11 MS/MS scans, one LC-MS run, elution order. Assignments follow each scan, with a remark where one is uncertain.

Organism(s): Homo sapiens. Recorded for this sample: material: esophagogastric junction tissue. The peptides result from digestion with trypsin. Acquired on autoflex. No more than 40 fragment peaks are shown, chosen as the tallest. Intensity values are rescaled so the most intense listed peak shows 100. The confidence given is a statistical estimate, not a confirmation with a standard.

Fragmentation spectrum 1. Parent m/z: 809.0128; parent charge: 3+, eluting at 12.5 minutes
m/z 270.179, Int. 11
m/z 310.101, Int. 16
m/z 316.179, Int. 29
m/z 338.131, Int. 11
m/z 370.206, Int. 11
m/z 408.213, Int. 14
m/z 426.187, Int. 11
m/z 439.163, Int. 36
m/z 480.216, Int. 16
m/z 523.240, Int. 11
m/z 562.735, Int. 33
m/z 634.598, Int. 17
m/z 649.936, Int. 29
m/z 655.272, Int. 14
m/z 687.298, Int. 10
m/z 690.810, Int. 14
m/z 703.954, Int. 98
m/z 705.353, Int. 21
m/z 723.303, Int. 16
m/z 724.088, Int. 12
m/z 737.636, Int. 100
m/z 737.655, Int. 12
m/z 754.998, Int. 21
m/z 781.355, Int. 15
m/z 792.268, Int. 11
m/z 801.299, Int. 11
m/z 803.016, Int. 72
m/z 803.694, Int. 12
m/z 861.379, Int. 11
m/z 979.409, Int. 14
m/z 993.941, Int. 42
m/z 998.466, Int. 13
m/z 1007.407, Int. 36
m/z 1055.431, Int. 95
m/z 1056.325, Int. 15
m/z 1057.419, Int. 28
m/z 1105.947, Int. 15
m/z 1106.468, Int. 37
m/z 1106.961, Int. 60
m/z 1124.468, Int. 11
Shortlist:
1. TLTPGGHAEHDGQPYC(cam)HKPC(cam)Y (0.85)
PTMs: carbamidomethylation on C16 and carbamidomethylation on C20
Chemical formula: C104H149N31O33S2
Share of listed intensity explained: 55%
Cleavages seen: 7 of 20
Taxon: Homo sapiens
Residues the ladder does not order: T1-L2, P4-D11, G12-Q13, P14-Y15, H17-K18, P19-Y21
Annotated peaks: 737.636 y19+++ | 703.954 y18+++ | 1055.431 y18++ | 803.016 p-H2O+++ | 993.941 b18++ | 439.163 y3+ | 562.735 y8++ | 781.355 b15++ | 1105.947 y19++ | 655.272 y10++ | 690.810 b14-H2O++ | 523.240 internal C(cam)HKP | 426.187 internal C(cam)HK | 861.379 b16++ | 1124.468 y8+ | 687.298 y5-NH3+

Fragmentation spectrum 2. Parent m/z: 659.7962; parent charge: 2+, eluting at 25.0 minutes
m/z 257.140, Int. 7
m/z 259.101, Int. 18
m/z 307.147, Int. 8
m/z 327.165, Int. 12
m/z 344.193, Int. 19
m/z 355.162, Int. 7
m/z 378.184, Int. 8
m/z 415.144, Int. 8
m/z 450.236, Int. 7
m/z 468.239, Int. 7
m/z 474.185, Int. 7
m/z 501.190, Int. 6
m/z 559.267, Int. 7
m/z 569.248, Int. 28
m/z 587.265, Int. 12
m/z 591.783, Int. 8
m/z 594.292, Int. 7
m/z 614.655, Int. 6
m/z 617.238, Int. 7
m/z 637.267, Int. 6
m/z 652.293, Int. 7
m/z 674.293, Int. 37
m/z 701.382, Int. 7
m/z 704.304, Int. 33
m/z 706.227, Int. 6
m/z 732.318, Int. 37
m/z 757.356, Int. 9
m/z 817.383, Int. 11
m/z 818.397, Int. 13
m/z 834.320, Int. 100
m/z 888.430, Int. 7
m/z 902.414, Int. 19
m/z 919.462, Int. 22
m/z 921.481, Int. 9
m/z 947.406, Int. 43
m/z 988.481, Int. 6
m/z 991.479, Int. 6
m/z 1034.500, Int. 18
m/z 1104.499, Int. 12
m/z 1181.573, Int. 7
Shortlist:
1. SNGLIC(cam)GGN(-nh3)GVC(cam)K (0.70)
Annotated peaks: 834.320 y8+ | 947.406 y9+ | 674.293 y7+ | 259.101 b3+ | 307.147 y2+ | 559.267 y11++ | 355.162 b4-NH3+ | 468.239 b5-NH3+

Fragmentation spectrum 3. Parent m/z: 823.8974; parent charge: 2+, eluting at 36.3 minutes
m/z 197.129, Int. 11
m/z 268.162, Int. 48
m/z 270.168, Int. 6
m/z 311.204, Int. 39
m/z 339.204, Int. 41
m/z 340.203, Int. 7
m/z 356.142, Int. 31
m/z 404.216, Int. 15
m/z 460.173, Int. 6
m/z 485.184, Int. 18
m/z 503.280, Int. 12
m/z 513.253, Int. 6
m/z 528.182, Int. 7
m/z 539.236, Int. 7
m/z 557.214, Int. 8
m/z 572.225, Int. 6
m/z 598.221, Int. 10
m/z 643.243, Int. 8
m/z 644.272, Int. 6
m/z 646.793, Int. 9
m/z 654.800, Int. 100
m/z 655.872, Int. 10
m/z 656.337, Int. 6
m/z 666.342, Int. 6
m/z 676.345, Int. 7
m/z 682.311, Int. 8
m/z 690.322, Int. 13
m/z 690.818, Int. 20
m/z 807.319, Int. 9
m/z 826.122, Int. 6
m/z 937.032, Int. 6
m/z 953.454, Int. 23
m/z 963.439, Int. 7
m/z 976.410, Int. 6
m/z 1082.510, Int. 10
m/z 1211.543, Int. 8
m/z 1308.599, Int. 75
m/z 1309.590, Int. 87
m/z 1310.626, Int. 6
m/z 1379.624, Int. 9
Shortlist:
1. (+26)-LGAAPEEESAYVAGEK (0.85)
PTMs: an acetaldehyde adduct on the N-terminus
Share of listed intensity explained: 57%
Cleavages seen: 9 of 15
Taxon: Homo sapiens
Residues the ladder does not order: L1-G2, E8-A10, A13-K16
Annotated peaks: 654.800 y12++ | 1308.599 y12+ | 268.162 b3+ | 339.204 b4+ | 953.454 y9+ | 690.818 y13++ isotope | 485.184 internal PEEE | 404.216 y4+ | 690.322 y13++ | 503.280 y5+ | 197.129 b2+ | 1082.510 y10+ | 1379.624 y13+ | 1211.543 y11+ | 963.439 b10-H2O+ | 666.342 y6+

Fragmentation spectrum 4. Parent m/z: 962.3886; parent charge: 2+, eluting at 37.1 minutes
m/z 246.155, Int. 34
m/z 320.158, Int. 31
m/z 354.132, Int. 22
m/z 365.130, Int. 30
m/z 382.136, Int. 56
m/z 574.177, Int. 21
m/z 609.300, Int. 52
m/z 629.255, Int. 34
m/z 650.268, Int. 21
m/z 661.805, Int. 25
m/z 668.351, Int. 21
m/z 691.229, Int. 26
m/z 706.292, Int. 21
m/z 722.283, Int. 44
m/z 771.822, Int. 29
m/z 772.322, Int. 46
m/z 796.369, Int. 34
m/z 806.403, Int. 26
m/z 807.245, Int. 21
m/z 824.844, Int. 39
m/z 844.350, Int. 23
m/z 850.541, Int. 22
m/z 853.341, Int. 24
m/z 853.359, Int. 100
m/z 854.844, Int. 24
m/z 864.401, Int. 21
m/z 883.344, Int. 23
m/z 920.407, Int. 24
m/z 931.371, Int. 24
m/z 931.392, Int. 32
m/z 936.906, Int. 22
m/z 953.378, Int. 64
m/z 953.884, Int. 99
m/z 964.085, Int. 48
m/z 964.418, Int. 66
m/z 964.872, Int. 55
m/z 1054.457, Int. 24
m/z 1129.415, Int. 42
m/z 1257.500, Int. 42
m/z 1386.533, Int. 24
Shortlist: no peptide assigned

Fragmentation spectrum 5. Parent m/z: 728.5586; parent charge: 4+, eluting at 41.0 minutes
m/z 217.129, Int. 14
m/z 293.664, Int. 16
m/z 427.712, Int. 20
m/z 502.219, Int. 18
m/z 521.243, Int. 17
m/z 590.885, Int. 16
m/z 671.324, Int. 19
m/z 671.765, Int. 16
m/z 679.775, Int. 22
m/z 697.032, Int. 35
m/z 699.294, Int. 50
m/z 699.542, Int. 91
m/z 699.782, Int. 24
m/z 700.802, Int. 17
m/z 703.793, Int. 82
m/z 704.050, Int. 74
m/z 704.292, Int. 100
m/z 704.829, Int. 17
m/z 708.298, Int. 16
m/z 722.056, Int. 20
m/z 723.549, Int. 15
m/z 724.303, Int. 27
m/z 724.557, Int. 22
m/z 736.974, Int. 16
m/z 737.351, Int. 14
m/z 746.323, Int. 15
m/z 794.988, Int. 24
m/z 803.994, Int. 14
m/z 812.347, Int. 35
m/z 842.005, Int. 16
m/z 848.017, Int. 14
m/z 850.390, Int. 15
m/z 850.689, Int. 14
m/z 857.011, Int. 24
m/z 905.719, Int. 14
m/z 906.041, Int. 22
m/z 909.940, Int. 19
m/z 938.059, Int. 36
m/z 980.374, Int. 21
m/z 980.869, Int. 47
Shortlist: unknown

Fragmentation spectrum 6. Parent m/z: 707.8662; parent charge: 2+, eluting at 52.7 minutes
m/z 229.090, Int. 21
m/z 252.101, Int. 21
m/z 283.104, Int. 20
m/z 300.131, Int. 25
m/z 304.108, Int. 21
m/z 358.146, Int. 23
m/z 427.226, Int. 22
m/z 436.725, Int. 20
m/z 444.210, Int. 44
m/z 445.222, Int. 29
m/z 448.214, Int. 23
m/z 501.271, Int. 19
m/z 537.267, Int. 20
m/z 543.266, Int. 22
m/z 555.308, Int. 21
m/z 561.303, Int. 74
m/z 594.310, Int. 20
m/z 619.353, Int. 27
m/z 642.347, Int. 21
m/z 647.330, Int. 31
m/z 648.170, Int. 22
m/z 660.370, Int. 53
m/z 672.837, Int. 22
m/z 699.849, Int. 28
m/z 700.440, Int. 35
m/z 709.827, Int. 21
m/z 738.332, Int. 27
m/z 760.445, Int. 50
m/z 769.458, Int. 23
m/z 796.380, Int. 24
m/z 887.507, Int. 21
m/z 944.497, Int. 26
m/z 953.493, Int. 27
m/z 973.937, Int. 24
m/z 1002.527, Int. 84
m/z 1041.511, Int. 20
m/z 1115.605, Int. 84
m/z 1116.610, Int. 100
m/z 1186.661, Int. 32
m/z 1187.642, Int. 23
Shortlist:
1. NNALN(deam)QVVLWDK (0.98)
PTMs: deamidation on N5
Chemical formula: C63H99N17O20
Share of listed intensity explained: 46%
Cleavages seen: 7 of 11
Taxon: Homo sapiens
Residues the ladder does not order: Q6-V7, W10-K12
Annotated peaks: 1116.610 y9+ isotope | 1115.605 y9+ | 1002.527 y8+ | 561.303 y4+ | 660.370 y5+ | 1186.661 y10+ | 738.332 b7-NH3+ | 300.131 b3+ | 448.214 y3+ | 642.347 y11-NH3++ | 887.507 y7+ | 229.090 b2+ | 283.104 b3-NH3+

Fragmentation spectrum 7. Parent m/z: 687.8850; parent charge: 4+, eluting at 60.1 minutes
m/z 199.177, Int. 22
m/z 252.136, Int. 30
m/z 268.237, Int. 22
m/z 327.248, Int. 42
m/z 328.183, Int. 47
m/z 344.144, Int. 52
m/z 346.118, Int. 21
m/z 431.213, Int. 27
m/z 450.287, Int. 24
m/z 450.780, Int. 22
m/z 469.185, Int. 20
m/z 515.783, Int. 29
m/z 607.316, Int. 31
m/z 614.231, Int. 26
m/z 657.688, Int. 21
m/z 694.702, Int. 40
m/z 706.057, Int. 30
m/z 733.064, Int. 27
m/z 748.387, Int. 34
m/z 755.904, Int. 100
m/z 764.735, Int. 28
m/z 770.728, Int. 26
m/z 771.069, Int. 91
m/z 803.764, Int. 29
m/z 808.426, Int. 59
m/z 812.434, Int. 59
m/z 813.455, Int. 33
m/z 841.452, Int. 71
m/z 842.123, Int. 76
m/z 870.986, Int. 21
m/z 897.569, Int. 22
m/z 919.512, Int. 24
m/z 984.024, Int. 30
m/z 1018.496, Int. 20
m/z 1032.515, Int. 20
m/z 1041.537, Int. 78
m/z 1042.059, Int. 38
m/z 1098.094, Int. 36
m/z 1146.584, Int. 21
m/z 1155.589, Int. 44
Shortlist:
1. ILVLDLDETLIHSHHDGVLRPTVR (0.90)
PTMs: none
Chemical formula: C122H202N36O36
Share of listed intensity explained: 49%
Cleavages seen: 10 of 23
Taxon: Homo sapiens
Residues the ladder does not order: T9-L10, H12-D16, G17-R24
Annotated peaks: 755.904 y13++ | 1041.537 y18++ | 841.452 y22+++ | 808.426 y21+++ | 812.434 y14++ | 344.144 internal DLD | 328.183 internal VLD | 1155.589 y20++ | 694.702 y18+++ | 1098.094 y19++ | 984.024 y17++ | 770.728 y20+++ | 919.512 y16++ | 897.569 y8+ | 199.177 a2+ | 1146.584 y20-H2O++

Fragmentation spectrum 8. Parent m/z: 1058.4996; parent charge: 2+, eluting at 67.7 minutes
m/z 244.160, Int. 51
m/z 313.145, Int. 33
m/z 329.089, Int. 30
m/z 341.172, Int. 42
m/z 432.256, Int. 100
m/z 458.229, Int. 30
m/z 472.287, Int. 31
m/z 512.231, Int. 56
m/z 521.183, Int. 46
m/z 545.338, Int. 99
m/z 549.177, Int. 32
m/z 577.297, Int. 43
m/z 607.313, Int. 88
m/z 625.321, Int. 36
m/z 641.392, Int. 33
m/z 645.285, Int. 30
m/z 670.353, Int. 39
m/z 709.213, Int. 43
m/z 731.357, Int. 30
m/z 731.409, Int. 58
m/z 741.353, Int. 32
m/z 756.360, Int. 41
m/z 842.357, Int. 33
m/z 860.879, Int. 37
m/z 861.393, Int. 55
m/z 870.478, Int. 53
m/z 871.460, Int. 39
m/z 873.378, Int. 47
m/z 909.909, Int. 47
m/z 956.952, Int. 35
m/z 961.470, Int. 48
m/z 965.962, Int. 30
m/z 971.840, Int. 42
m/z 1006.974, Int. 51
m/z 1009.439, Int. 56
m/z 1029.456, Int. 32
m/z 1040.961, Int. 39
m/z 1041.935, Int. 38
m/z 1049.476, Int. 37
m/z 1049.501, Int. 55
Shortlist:
1. EGPIDLGAC(cam)NQDDWISAVR (0.75)
Annotated peaks: 432.256 y4+ | 545.338 y5+ | 607.313 b6-H2O+ | 731.409 y6+ | 1009.439 b10-H2O+ | 512.231 b5+ | 961.470 y8+ | 1049.476 p-H2O++ | 625.321 b6+ | 956.952 y17-NH3++

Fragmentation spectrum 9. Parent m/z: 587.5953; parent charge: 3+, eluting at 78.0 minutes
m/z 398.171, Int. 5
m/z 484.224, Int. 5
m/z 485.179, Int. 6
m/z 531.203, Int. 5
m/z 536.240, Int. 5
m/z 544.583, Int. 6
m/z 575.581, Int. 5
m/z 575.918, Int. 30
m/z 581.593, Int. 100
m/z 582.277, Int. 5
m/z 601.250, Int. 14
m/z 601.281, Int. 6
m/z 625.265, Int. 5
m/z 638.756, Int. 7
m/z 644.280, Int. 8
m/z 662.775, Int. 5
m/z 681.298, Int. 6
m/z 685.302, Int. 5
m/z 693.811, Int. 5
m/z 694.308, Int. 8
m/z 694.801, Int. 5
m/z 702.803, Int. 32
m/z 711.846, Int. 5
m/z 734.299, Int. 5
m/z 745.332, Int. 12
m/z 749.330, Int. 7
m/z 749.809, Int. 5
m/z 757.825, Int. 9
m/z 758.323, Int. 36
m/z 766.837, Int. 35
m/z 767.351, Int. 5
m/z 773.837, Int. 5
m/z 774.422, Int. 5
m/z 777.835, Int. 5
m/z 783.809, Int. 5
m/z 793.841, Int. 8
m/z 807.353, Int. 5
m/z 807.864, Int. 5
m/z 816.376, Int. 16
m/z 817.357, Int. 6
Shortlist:
1. EWGDDEEEQPSKRR (0.15)
2. EVQGFESATFLGYFK + a calcium ion in place of two protons (+37.947 Da) (site open) (0.15)
More than one sequence is compatible with the scan.
Annotated peaks for the leading candidate: 581.593 p-H2O+++ | 816.376 y13++ | 793.841 b13++ | 544.583 y13+++ | 807.864 y13-NH3++ | 807.353 y13-H2O++

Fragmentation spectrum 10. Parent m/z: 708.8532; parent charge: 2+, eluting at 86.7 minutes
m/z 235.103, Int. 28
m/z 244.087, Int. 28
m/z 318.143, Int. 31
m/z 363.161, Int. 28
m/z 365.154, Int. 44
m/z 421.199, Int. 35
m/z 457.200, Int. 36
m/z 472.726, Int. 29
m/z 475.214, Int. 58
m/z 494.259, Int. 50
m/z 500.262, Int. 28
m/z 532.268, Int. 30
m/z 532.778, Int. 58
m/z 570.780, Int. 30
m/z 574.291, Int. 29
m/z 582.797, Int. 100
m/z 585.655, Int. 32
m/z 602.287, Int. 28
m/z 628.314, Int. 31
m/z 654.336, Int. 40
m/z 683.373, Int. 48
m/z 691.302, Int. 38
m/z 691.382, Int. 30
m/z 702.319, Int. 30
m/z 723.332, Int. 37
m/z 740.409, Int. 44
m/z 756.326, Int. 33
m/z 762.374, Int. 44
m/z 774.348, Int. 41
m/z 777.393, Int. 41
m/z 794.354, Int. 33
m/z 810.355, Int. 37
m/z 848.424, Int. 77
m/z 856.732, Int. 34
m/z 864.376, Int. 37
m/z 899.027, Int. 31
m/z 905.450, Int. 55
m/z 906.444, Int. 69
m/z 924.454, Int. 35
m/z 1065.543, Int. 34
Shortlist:
1. FSTPEFTILNTF (0.70)
Annotated peaks: 905.450 b8-H2O+ | 494.259 y4+ | 691.302 b6-H2O+ | 810.355 b7+ | 318.143 b3-H2O+ | 235.103 b2+ | 363.161 y3-H2O+

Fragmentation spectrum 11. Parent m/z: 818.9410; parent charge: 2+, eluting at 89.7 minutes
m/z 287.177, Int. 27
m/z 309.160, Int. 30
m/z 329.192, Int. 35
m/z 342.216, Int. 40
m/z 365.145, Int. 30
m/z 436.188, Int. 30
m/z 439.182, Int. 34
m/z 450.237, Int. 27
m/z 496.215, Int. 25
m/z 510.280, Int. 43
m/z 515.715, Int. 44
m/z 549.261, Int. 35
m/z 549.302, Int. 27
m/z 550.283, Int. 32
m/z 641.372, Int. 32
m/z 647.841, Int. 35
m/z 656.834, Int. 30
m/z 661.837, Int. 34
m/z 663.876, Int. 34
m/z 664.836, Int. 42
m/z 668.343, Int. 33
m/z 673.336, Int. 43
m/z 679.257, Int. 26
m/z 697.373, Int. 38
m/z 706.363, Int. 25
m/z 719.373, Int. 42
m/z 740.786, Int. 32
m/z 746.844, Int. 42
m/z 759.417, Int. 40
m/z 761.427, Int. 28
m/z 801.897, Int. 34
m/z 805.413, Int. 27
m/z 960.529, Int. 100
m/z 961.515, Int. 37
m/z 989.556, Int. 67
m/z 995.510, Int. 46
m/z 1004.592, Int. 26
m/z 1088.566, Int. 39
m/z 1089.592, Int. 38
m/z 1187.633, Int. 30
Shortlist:
1. (+26)-YFLVGAGAIGC(cam)ELLK (0.35)
Annotated peaks: 960.529 y9+ | 719.373 y6+ | 1088.566 y11+ | 309.160 a2+ | 1187.633 y12+ | 450.237 b3+ | 549.302 b4+ | 805.413 b8+